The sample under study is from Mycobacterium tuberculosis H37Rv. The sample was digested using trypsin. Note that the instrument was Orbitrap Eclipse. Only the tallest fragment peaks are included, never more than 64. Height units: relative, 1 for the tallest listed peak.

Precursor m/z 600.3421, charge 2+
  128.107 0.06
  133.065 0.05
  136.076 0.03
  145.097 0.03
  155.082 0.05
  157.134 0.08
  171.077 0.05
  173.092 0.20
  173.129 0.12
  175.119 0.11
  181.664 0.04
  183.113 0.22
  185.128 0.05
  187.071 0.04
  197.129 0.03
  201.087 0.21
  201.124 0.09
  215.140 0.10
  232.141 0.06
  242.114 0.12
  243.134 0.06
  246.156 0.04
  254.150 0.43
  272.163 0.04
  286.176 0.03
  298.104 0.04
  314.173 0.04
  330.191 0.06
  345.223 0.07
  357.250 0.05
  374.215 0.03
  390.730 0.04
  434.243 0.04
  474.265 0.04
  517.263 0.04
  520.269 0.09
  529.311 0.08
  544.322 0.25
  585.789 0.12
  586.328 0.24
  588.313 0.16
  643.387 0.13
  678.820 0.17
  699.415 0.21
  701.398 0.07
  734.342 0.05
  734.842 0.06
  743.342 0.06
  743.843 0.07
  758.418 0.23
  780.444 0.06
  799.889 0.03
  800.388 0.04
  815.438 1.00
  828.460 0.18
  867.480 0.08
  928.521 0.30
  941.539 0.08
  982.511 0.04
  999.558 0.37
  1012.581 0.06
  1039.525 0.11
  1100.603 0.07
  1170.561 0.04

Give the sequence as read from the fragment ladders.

The 2+ precursor at m/z 600.3421 corresponds to a neutral mass of 1198.670 Da.

The y-ion series, read from the C-terminus, with a start of 19.018 (water plus a proton):
y1 175.119: +156.101 = R
y2 232.141: +57.022 = G
y3 345.223: +113.082 = L/I
y4 474.265: +129.042 = E
y5 588.313: +114.048 = N
y6 701.398: +113.085 = L/I
y7 758.418: +57.020 = G
y8 815.438: +57.020 = G
y9 928.521: +113.083 = L/I
y10 999.558: +71.037 = A
y11 1100.603: +101.045 = T
Going from the last y ion to the whole peptide (MH+): 99.07 = V

The b series goes from the N-terminus, and its starting value is a proton (1.007):
b2 201.124: +200.117 = a gap that could be L/I + S, or T + V
b3 272.163: +71.039 = A

matched_peptide = VTALGGINEIGR; calculated_mass = 1198.667 Da. These steps cannot tell L from I.

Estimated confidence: 99%
Peak identities: y8 (815.438) | b3-H2O (254.150) | y10 (999.558) | y9 (928.521) | y7 (758.418) | b2-H2O (183.113) | int TA (173.092) | y5 (588.313) | a2 (173.129) | y1 (175.119) | int EI-CO (215.140) | b2 (201.124) | int AL-CO (157.134) | y11 (1100.603) | y3 (345.223) | y6 (701.398) | int EI (243.134) | y2 (232.141) | int TA-H2O (155.082) | int AL (185.128) | y4 (474.265) | b3 (272.163) | int TAL (286.176) | int TA-CO (145.097)
Looks chimeric with: AELEGEMGDSHVGLQAR, charge 3, m/z 600.29; its peaks: b2 (201.087) | y2 (246.156) | b3 (314.173) | y3 (374.215) | y5 (544.322) | y6 (643.387) | y7 (780.444) | y8 (867.480) | y9 (982.511) | y10 (1039.525)